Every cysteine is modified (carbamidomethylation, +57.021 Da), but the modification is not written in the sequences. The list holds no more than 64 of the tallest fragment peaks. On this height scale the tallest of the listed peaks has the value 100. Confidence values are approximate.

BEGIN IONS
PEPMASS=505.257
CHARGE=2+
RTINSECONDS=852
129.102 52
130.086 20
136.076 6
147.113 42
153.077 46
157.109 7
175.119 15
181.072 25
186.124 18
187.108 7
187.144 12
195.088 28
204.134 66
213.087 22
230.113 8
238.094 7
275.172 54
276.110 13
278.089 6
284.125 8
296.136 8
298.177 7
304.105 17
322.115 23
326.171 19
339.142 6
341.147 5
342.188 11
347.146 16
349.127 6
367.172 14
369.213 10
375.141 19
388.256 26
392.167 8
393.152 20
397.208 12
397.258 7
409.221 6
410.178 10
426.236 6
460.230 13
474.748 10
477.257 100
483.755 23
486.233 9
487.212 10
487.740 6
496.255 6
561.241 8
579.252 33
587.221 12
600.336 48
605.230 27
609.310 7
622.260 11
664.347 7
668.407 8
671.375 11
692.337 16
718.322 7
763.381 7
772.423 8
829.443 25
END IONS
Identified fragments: 147.11 is y1; 204.13 is y2; 275.17 is y3; 388.26 is y4; 600.34 is y6; 671.38 is y7; 772.42 is y8; 829.44 is y9; 181.07 is b1; 238.09 is b2; 339.14 is b3; 410.18 is b4; 622.26 is b6; 129.10 is y1-H2O; 130.09 is y1-NH3; 186.12 is y2-H2O; 187.11 is y2-NH3; 392.17 is b4-H2O; 153.08 is a1; 496.26 is precursor-H2O²⁺; 230.11 is GTA internal; 284.13 is APD internal; 326.17 is PDI internal; 397.21 is APDI internal
Ranking:
1. [Carbamyl]-HGTAPDIAGK	99%
Formula: C42H68N14O15; Protein's organism: Homo sapiens

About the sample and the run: Sample origin: Homo sapiens. Fragmentation = HCD.